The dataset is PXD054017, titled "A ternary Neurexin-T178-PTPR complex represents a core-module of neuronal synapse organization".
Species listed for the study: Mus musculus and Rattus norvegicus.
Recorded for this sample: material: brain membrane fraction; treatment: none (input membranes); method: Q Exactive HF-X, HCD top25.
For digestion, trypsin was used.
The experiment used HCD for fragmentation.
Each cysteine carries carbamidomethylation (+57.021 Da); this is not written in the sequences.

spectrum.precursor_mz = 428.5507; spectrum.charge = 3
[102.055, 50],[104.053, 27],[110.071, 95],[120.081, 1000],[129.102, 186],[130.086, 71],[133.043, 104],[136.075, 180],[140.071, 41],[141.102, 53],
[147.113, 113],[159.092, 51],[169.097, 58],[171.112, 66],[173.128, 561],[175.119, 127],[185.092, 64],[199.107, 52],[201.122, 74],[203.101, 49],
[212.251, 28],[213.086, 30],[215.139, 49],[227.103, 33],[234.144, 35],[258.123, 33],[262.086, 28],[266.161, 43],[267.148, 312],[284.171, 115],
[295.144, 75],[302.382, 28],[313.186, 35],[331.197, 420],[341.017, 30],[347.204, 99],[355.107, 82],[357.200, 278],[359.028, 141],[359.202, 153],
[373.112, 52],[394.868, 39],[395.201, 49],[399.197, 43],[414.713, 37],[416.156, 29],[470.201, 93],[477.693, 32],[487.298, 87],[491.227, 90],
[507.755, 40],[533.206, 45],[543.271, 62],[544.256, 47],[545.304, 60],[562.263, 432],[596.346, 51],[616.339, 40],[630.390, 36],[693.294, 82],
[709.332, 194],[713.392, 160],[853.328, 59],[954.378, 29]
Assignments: [(175.119, "y1"), (359.202, "y3"), (487.298, "y4"), (616.339, "y5"), (713.392, "y6"), (357.200, "y6^2"), (414.713, "y7^2"), (507.755, "y8^2"), (543.271, "y9^2"), (394.868, "y10^3"), (199.107, "b2"), (171.112, "a2"), (102.055, "immonium E"), (159.092, "immonium W"), (395.201, "y10^3 isotope")]
Candidate: TPAWDPEKPSR
Probability: 0.99
Modified residues: none | Molecular formula: C57H86N16O18 | Mass error: -0.3 ppm | Matched intensity: 19% | Bond coverage: 9 of 10 | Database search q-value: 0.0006 | Neutral mass: 1282.630 Da | Order not shown by the fragments: P9-S10